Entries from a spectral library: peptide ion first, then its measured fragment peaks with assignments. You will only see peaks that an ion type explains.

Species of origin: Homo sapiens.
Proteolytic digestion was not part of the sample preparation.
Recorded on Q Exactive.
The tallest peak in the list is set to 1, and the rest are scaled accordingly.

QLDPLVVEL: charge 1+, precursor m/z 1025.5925
342.20 0.12 "y3-H2O"
357.18 0.19 "b3"
437.20 0.17 "b4-NH3"
550.29 0.36 "b5-NH3"
567.32 0.30 "b5"
648.37 0.09 "b6-H2O"
649.36 0.25 "b6-NH3"
666.38 1.00 "b6"
669.42 0.36 "y6"
765.45 0.63 "b7"
894.50 0.28 "b8"
1007.58 0.32 "precursor-H2O"
Posterior probability: 95%

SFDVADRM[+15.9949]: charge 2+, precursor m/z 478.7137
187.11 0.06 "int DV-CO"
207.11 1.00 "a2"
215.10 0.02 "int DV"
235.11 0.19 "b2"
258.16 0.04 "y2-CH4SO"
263.10 0.08 "int FD"
322.15 0.07 "y2"
343.17 0.01 "int ADR"
350.13 0.30 "b3"
373.18 0.03 "y3-CH4SO"
437.18 0.07 "y3"
444.22 0.19 "y4-CH4SO"
490.21 0.01 "y4-H2O"
508.22 0.44 "y4"
543.29 0.18 "y5-CH4SO"
589.28 0.02 "y5-H2O"
607.29 0.31 "y5"
658.32 0.71 "y6-CH4SO"
704.30 0.06 "y6-H2O"
705.29 0.02 "y6-NH3"
722.31 0.87 "y6"
Posterior probability: 99%

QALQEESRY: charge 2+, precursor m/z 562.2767
136.08 0.11 "imm(Y)"
172.11 0.12 "a2"
182.08 0.06 "y1"
182.09 0.19 "b2-H2O"
200.10 0.16 "b2"
242.15 0.13 "int LQ"
258.11 0.06 "int QE"
295.18 0.09 "b3-H2O"
296.16 0.15 "b3-NH3"
313.19 0.20 "b3"
338.18 0.09 "y2"
423.24 0.08 "b4-H2O"
425.21 0.40 "y3"
471.74 0.25 "b8++"
502.23 0.05 "int EESR"
554.26 0.63 "y4"
665.29 0.12 "y5-H2O"
683.30 1.00 "y5"
793.34 0.26 "y6-H2O"
794.33 0.49 "y6-NH3"
811.36 0.79 "y6"
924.44 0.94 "y7"
Posterior probability: 99%

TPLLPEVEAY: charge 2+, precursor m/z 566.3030
136.08 0.88 "imm(Y)"
182.08 1.00 "y1"
199.11 0.04 "b2"
253.12 0.33 "y2"
294.18 0.04 "b3-H2O"
312.19 0.29 "b3"
324.23 0.06 "int PLL"
326.17 0.19 "int PEV"
397.28 0.09 "a4"
407.26 0.07 "b4-H2O"
425.28 0.34 "b4"
455.21 0.25 "int PEVE"
526.25 0.11 "int PEVEA"
550.32 0.03 "int PLLPE"
649.39 0.03 "int PLLPEV"
651.37 0.42 "b6"
732.43 0.07 "b7-H2O"
750.44 0.36 "b7"
851.49 0.07 "a8"
861.47 0.07 "b8-H2O"
879.48 0.32 "b8"
932.51 0.04 "b9-H2O"
950.52 0.04 "b9"
Posterior probability: 99%

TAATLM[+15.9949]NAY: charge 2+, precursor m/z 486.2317
136.08 0.78 "imm(Y)"
145.10 1.00 "a2"
173.09 0.86 "b2"
182.08 0.97 "y1"
244.13 0.20 "b3"
253.12 0.18 "y2"
261.13 0.09 "int LM[+15.9949]"
262.09 0.28 "int M[+15.9949]N"
327.17 0.23 "b4-H2O"
333.12 0.23 "int M[+15.9949]NA"
345.18 0.16 "b4"
362.18 0.07 "int TLM[+15.9949]"
375.17 0.15 "int LM[+15.9949]N"
433.21 0.16 "int ATLM[+15.9949]"
440.25 0.36 "b5-H2O"
446.21 0.16 "int LM[+15.9949]NA"
458.26 0.34 "b5"
476.22 0.08 "int TLM[+15.9949]N"
497.17 0.07 "y4-NH3"
541.30 0.11 "b6-CH4SO"
587.29 0.39 "b6-H2O"
605.30 0.89 "b6"
610.26 0.15 "y5-NH3"
655.34 0.19 "b7-CH4SO"
701.33 0.24 "b7-H2O"
702.31 0.18 "b7-NH3"
719.34 0.22 "b7"
726.38 0.10 "b8-CH4SO"
782.34 0.06 "y7-NH3"
790.37 0.12 "b8"
Posterior probability: 99%